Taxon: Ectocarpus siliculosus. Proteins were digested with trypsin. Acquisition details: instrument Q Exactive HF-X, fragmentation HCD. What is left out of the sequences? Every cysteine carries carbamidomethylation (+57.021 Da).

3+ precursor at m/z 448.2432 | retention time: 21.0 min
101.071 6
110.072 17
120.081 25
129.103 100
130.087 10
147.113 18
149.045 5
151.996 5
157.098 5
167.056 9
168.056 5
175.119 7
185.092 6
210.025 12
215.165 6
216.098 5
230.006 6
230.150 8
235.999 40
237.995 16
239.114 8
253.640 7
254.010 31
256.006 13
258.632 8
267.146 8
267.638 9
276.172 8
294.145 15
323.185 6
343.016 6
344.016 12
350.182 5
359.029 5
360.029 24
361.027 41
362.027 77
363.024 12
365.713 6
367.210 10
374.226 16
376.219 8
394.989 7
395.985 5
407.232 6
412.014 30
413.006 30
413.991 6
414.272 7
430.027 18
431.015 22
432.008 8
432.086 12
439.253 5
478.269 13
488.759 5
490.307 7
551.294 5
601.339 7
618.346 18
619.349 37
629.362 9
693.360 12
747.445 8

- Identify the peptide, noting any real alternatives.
  KTHPSVSQAIM[Oxidation]K
Confidence: 0.99
Also possible: none

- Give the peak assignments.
  101.07: immonium Q
110.07: immonium H
129.10: y1-H2O
130.09: y1-NH3
147.11: y1
230.15: b2
267.15: b5-H2O 2+
267.64: b5-NH3 2+
294.15: y2
350.18: b3-NH3
367.21: b3
407.23: y3
414.27: y4-CH4SO
478.27: y4
488.76: y9 2+
551.29: b5
629.36: y6-CH4SO
693.36: y6

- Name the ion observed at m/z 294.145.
  The peak at m/z 294.145 is assigned to y2, which represents the last 2 residues (MK), charge 1+.